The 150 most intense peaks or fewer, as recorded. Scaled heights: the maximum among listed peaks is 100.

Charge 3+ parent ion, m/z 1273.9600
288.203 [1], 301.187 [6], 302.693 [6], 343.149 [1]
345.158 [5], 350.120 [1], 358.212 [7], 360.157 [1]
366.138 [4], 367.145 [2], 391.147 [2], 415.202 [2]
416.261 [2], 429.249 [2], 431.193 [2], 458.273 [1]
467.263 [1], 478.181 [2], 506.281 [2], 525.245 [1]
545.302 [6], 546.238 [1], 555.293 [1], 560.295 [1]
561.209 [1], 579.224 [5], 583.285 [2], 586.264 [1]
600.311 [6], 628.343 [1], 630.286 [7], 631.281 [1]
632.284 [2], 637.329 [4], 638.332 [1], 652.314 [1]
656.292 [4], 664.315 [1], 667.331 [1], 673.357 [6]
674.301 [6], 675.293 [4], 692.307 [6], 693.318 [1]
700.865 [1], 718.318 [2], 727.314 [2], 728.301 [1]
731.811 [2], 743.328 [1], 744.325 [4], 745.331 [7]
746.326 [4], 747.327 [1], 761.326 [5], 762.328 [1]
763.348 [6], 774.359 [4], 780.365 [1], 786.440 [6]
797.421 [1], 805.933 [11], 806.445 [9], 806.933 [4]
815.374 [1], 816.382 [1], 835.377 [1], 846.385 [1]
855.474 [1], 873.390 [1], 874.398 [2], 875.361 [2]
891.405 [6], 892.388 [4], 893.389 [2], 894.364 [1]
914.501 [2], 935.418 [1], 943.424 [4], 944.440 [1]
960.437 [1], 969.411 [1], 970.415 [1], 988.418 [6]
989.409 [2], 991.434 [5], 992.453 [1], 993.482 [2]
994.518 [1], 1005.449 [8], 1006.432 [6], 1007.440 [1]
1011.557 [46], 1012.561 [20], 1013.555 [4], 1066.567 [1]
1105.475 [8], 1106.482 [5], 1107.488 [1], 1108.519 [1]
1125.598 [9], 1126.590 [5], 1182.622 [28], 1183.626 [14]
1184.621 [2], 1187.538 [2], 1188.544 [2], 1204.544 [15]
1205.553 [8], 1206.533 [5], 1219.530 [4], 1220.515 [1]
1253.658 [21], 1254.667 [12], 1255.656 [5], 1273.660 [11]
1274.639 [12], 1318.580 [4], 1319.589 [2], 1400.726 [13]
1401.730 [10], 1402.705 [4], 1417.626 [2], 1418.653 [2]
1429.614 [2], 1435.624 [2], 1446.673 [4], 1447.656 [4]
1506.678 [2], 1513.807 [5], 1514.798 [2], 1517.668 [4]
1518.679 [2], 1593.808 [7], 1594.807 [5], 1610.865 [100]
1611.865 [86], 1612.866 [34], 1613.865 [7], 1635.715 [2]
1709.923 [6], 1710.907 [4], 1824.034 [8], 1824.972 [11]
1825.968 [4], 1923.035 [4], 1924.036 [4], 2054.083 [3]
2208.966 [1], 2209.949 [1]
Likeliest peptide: SMMQTLAQNPDFAAQMMVNVPLFAGNPQLQEQLR as its M+1 isotope
Conf.: 0.80
Other candidates: SMMQTLAQNPDFAAQ[+0.9840]MMVNVPLFAGNPQLQEQLR (confidence 0.10)
Either deamidation, or the instrument picked a heavier isotope.
Protein: Ubiquilin-4 (UBQLN4, Q9NRR5)
Taxon: Homo sapiens
Measured neutral mass: 3818.858 Da (M+1 peak)
Annotation for the leading candidate: 288.203 y2, 416.261 y3, 545.302 y4, 673.357 y5, 786.440 y6, 914.501 y7, 1011.557 y8, 506.281 y8^2, 1125.598 y9, 1182.622 y10, 1253.658 y11, 1400.726 y12, 700.865 y12^2, 1513.807 y13, 1610.865 y14, 805.933 y14^2, 1709.923 y15, 855.474 y15^2, 1923.035 y17, 2054.083 y18, 350.120 b3, 478.181 b4, 579.224 b5, 692.307 b6, 763.348 b7, 891.405 b8, 1005.449 b9, 1435.624 b13, 1506.678 b14, 2208.966 b20, 797.421 y14-17^2, 561.209 b5-18, 674.301 b6-18, 745.331 b7-18, 746.326 b7-17, 873.390 b8-18, 988.418 b9-17, 1417.626 b13-18, 664.315 a6, 345.158 internal-MVN, 358.212 internal-PLF, 360.157 internal-PDF, 391.147 internal-MMQ, 429.249 internal-PLFA, 431.193 internal-PDFA, 467.263 internal-PQLQ, 600.311 internal-PLFAGN, 630.286 internal-PDFAAQ, 747.327 b7-17+i, 874.398 b8-18+i, 1012.561 y8+i, 1183.626 y10+i, 1184.621 y10+2i, 1254.667 y11+i, 1401.730 y12+i, 1514.798 y13+i, 1611.865 y14+i, 1612.866 y14+2i, 1613.865 y14+3i, 1924.036 y17+i

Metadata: The sample was sourced from Homo sapiens. Sample details: strain: OVISE; material: cultured cells; genotype: ARID1A mutant with tet-inducible wild-type ARID1A; treatment: doxycycline (ARID1A induction); dose: 1 µg/ml; time: 96 h; medium: RPMI 1640 with 10% fetal calf serum. Digestion of the proteins employed trypsin. Fragmentation mode: HCD.